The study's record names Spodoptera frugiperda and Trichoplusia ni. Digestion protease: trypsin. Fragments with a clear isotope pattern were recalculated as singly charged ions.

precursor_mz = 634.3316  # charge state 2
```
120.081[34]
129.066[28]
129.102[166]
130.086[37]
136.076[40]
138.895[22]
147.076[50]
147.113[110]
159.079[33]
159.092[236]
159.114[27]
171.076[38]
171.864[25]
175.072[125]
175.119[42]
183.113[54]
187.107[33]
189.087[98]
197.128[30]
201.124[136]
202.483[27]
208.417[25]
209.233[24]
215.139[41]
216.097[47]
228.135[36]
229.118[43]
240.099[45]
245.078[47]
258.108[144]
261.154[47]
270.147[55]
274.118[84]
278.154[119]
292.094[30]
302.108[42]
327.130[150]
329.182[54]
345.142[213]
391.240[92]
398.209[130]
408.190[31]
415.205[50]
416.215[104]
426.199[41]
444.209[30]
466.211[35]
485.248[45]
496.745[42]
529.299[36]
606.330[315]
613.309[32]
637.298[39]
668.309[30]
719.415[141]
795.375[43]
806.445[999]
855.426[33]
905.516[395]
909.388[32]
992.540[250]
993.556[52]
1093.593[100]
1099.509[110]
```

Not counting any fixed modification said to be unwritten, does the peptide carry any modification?
None.

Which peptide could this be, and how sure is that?
SSTSVSISQIMK (99%)

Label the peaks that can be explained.
ion	m/z
y1-H2O	129.10
y1-NH3	130.09
a2	147.08
y1	147.11
int. SV-CO	159.11
int. ST-H2O	171.08
b2	175.07
int. SI-H2O	183.11
int. SV	187.11
int. ST	189.09
int. SI	201.12
int. SQ	216.10
b3-H2O	258.11
y2	278.15
int. ISQ	329.18
b4-H2O	345.14
y3	391.24
int. SISQ	416.22
b5-H2O	444.21
y5	606.33
y6	719.42
y7	806.45
y8	905.52
y9	992.54
y10	1093.59

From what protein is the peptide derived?
Farnesyl pyrophosphate synthase (LOC113504364, A0A7E5WP20, Trichoplusia ni), residues 34 to 45.

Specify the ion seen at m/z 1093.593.
m/z: 1093.593 | Ion: y10 | Description: the last 10 residues (TSVSISQIMK), charge 1+

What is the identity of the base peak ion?
The ion y7 gives the peak at m/z 806.445; it corresponds to the last 7 residues (SISQIMK), charge 1+.

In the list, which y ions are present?
y1, y2, y3, y5, y6, y7, y8, y9 and y10.